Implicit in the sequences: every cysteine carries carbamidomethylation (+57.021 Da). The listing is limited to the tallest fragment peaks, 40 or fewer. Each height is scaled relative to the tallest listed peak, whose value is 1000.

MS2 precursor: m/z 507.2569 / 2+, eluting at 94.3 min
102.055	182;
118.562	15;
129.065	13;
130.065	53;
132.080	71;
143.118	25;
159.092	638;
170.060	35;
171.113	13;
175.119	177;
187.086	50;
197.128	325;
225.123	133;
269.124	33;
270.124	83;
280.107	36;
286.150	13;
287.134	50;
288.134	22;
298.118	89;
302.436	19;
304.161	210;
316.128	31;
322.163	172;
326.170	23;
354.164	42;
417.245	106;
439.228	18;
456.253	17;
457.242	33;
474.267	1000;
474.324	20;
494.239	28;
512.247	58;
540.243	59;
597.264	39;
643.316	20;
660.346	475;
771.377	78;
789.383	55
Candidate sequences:
* (pyro)-QLEWGLER: 99%
Modified residues: cyclisation to pyroglutamate on the N-terminus
Calculated mass: 1012.4978 Da
Error: +1.4 ppm
Matched intensity: 90%
Backbone bonds with an ion: 6 of 7
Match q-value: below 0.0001
From protein: Complement component C6 (C6, P13671)
Position in protein: 842-849
Protein's organism: Homo sapiens
Observed mass: 1012.499 Da
Stretches of unproven order: Q1-L2
Peak identities:
102.055	182 immonium E;
118.562	15 ?;
129.065	13 ?;
130.065	53 ?;
132.080	71 ?;
143.118	25 int. GL-CO;
159.092	638 immonium W;
170.060	35 ?;
171.113	13 int. GL;
175.119	177 y1;
187.086	50 ?;
197.128	325 a2;
225.123	133 b2;
269.124	33 ?;
270.124	83 ?;
280.107	36 ?;
286.150	13 y2-H2O;
287.134	50 y2-NH3;
288.134	22 int. EW-CO;
298.118	89 int. EW-H2O;
302.436	19 ?;
304.161	210 y2;
316.128	31 int. EW;
322.163	172 y5-NH3++;
326.170	23 a3;
354.164	42 b3;
417.245	106 y3;
439.228	18 ?;
456.253	17 y4-H2O;
457.242	33 y4-NH3;
474.267	1000 y4;
474.324	20 ?;
494.239	28 ?;
512.247	58 a4;
540.243	59 b4;
597.264	39 b5;
643.316	20 y5-NH3;
660.346	475 y5;
771.377	78 y6-H2O;
789.383	55 y6

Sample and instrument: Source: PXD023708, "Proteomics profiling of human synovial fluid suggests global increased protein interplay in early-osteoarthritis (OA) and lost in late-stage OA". Taxon: Homo sapiens. Experimental condition: material: synovial fluid; clinical group: knee osteoarthritis. Digestion enzyme: trypsin. Instrument used: Q Exactive HF-X. Fragmentation used: HCD.